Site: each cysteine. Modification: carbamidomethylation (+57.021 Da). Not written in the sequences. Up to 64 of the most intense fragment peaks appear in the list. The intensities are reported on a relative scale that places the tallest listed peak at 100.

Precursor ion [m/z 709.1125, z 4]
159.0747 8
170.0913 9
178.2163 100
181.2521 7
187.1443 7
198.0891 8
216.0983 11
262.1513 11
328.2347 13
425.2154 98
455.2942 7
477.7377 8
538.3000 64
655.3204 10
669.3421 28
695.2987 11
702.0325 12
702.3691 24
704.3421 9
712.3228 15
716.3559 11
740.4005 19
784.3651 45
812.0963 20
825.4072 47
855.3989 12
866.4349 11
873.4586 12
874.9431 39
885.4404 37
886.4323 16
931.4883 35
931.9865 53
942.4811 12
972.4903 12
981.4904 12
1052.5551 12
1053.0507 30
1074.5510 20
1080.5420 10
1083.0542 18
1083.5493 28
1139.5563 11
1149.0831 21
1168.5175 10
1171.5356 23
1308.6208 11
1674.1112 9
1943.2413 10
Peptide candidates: {"GGTNADTIK[+114.0429]LVK[+114.0429]VHGGTTADMIYSR": 0.90}
Formula: C119H197N37O41S | Mass error: +0.7 ppm | Matched intensity: 64% | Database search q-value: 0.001 | Organism: Homo sapiens | Residues whose order the peaks leave open: G1-T3, N4-I8, G15-T18, S24-R25
Explained peaks: 198.0891 [b3-H2O+], 216.0983 [b3+], 262.1513 [y2+], 425.2154 [y3+], 477.7377 [b9-H2O++], 538.3000 [y4+], 669.3421 [y5+], 702.0325 [y17+++], 702.3691 [y17+++ iso1], 704.3421 [y13++], 712.3228 [b8-H2O+], 784.3651 [y6+], 825.4072 [y14++], 855.3989 [y7+], 866.4349 [y15-NH3++], 873.4586 [y22+++], 874.9431 [y15++], 931.4883 [y16++], 931.9865 [y16++ iso1], 972.4903 [b9+], 1052.5551 [y17++], 1074.5510 [b20-NH3++], 1083.0542 [b20++], 1083.5493 [b20++ iso1], 1139.5563 [b21-H2O++], 1171.5356 [y11+], 1308.6208 [y12+]

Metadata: Source organism: Homo sapiens. Recorded for this sample: strain: HEK293T; material: cells; genotype: mysterin RING finger and RZ finger mutant (H4014N/H4509A) overexpression; extract: K-ε-GG ubiquitin remnant peptide enrichment. The sample was digested using trypsin. Acquisition: HCD on Orbitrap Fusion Lumos.